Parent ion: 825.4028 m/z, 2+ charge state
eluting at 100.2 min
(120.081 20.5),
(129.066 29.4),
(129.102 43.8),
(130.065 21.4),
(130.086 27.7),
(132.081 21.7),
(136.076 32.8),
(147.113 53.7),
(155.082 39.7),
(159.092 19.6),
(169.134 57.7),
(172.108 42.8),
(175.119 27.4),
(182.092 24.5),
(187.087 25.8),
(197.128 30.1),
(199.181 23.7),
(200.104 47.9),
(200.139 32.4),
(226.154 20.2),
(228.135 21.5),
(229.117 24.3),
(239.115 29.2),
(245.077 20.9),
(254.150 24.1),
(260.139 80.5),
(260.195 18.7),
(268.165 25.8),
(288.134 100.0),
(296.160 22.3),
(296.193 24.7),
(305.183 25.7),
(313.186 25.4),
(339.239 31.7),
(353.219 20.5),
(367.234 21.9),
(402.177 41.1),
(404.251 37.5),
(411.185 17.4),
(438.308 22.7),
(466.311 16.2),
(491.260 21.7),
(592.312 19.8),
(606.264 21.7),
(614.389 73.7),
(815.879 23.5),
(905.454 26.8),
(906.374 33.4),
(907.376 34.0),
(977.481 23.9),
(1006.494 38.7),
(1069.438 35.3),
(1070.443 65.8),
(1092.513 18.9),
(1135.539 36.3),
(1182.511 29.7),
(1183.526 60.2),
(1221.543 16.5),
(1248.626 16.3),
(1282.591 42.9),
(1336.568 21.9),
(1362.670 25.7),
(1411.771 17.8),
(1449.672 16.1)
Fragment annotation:
129.102 y1-H2O
130.086 y1-NH3
147.113 y1
159.092 imm. W
200.139 y2-H2O
260.139 a2
288.134 b2
305.183 y3
402.177 b3
491.260 y4
592.312 y5
905.454 y8
1006.494 y9
1135.539 y10
1248.626 y11
1362.670 y12
ID: TWNLETGQQTWSAK
Probability: 0.99
PTMs: none; Formula: C73H108N20O24; Calculated monoisotopic mass: 1648.7845 Da; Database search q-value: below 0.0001; Protein match: WD repeat-containing protein 74 (CELE_T06E6.1, O45757); Position in protein: 144-157; Organism: Caenorhabditis elegans; Order taken from the database: T1-W2, G7-Q9, S12-A13
Probably co-isolated: LGPVVIYGQDAEC[Carbamidomethyl]AR (2+), giving y1 175.119, b3 268.165, b4 367.234, y5 606.264, y8 906.374, y9 1069.438

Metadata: Species in the dataset: Caenorhabditis elegans and Homo sapiens. The study examines how metazoan cells clear proteins made by stop codon readthrough into the 3′UTR, involving the BAG6 chaperone complex and the ribosome collision sensor GCN1. Proteomics covers affinity pull-downs (GFP-Trap interactome and mRNA pull-down of a YFP reporter) from C. elegans and samples from human HEK293 cells. For digestion, trypsin was used. Mass spectrometer Q Exactive HF, fragmentation HCD.